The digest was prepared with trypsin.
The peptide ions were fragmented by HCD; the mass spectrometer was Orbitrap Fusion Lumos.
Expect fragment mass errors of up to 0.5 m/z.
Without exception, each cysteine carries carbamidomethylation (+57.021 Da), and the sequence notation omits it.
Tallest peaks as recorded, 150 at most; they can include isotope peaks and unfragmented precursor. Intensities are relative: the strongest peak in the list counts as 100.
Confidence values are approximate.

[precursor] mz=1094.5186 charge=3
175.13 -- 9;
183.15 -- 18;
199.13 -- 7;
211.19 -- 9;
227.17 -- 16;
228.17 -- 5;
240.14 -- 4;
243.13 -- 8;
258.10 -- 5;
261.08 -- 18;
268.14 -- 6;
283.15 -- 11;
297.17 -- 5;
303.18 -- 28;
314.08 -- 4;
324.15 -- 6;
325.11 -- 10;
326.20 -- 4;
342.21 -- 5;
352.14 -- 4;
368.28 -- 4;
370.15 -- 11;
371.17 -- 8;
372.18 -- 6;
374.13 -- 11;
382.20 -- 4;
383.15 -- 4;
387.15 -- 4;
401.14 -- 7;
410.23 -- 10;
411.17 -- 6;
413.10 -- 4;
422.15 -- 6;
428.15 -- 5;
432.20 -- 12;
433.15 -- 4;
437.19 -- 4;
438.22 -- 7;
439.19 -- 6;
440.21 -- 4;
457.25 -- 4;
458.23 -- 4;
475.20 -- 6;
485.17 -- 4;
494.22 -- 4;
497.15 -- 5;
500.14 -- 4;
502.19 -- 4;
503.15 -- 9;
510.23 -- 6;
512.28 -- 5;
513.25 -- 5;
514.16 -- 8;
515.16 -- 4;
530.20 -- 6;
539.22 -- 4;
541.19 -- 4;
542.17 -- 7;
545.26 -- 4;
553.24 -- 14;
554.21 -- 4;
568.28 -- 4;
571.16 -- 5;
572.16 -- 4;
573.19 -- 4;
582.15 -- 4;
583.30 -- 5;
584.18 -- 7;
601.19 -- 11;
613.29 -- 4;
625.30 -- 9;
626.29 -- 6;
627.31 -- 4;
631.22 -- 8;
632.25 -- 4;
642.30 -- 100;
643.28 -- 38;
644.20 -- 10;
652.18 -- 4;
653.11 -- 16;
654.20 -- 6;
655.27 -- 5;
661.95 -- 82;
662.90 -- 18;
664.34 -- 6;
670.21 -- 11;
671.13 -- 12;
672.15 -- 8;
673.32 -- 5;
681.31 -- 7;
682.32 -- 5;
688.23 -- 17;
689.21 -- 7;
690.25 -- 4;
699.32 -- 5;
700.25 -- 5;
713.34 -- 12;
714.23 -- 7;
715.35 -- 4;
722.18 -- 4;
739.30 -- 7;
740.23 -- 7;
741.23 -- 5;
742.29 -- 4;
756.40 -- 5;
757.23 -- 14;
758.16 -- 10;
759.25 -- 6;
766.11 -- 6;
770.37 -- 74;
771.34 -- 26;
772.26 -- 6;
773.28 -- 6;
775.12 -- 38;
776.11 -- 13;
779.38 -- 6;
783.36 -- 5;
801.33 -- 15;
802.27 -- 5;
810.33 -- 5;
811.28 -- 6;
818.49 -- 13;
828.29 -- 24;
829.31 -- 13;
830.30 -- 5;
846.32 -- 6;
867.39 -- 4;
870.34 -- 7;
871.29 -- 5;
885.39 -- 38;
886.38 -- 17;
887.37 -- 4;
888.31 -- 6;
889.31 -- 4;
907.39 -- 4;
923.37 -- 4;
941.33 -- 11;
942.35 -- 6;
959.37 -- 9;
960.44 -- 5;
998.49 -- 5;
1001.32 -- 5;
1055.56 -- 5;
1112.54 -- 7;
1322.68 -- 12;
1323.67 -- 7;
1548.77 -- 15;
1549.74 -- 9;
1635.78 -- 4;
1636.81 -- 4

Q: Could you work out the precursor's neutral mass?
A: Result 3280.534 Da; calc: (m/z − 1.00728) × 3.

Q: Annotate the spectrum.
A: 175.13: y1; 261.08: b2; 303.18: y2; 374.13: b3; 432.20: y3; 433.15: y3 iso1; 485.17: b4-18; 503.15: b4; 545.26: y4; 625.30: y5-17; 631.22: b5; 632.25: b5 iso1; 642.30: y5; 643.28: y5 iso1; 661.95: y13(2+); 670.21: b6-18; 671.13: b6-17; 688.23: b6; 689.21: b6 iso1; 713.34: y6; 714.23: y6 iso1; 770.37: y7; 771.34: y7 iso1; 775.12: y15(2+); 783.36: b7-18; 801.33: b7; 802.27: b7 iso1; 818.49: y16(2+); 870.34: b8-18; 871.29: b8-18 iso1; 885.39: y8; 886.38: y8 iso1; 941.33: b9-18; 959.37: b9; 960.44: b9 iso1; 998.49: y9; 1055.56: y10; 1112.54: y11; 1322.68: y13; 1323.67: y13 iso1; 1548.77: y15; 1549.74: y15 iso1; 1635.78: y16; 1636.81: y16 iso1

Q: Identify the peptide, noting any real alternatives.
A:
#1 MELEQGLSAPANSCASSPEPLGGLDGAPLEQR - 99%

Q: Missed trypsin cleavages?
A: Missed cleavages: none.

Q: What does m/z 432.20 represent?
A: Identity of m/z 432.20: y3 - the last 3 residues (EQR), charge 1+.

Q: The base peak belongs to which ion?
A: m/z: 642.30 | Ion: y5 | Description: the last 5 residues (PLEQR), charge 1+

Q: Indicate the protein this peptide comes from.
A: SPOC domain-containing protein 1 (Spocd1, B1ASB6), residues 256 to 287.